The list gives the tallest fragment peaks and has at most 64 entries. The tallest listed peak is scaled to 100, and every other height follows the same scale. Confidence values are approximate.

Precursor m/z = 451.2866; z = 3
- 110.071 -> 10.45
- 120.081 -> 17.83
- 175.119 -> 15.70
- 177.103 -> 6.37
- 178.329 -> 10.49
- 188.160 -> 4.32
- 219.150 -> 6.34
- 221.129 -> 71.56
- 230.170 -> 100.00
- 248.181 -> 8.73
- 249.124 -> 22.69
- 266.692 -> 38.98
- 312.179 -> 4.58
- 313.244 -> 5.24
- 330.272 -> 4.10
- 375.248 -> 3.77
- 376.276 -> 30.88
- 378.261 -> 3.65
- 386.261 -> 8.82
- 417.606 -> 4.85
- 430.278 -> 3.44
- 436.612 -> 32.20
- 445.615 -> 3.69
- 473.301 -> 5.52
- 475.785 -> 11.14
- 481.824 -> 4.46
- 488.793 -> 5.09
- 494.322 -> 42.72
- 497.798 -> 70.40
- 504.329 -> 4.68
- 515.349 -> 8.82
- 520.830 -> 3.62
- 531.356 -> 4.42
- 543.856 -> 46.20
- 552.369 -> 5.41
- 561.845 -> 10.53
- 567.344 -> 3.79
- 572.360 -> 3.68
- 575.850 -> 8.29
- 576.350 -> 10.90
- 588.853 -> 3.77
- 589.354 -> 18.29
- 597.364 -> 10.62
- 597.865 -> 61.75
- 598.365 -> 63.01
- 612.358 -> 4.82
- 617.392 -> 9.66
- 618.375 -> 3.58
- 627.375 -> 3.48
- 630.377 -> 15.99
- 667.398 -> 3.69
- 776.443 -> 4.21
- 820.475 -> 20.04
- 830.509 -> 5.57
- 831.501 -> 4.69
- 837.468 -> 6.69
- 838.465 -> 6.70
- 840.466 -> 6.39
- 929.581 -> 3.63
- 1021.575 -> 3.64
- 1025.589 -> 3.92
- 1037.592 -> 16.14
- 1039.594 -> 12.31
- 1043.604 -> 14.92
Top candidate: TFVK[TMT6plex]DRK[TMT6plex]
Conf.: 0.75
Precursor neutral mass: 1350.838 Da
Peak labels: immonium F = 120.081, a(2) = 221.129, whole tag = 230.170, b(2) = 249.124, y(2)++ = 266.692, y(1) = 376.276, y(6)+++ = 417.606, prec-NH3+++ = 445.615, b(6)++ = 488.793, y(4)-NH3++ = 494.322, y(2)-NH3 = 515.349, y(5)-NH3++ = 543.856, y(5)++ = 552.369, internal-VK[TMT6plex]D = 572.360, y(6)-NH3++ = 617.392, y(3)-NH3 = 630.377, b(5) = 820.475

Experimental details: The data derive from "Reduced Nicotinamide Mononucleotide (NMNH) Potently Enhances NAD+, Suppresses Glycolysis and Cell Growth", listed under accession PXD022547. Sample organism: Homo sapiens. The sample: material: cultured cells. Protein digestion was performed with trypsin. The mass spectrometer used was Orbitrap Fusion Lumos, with HCD as the fragmentation method.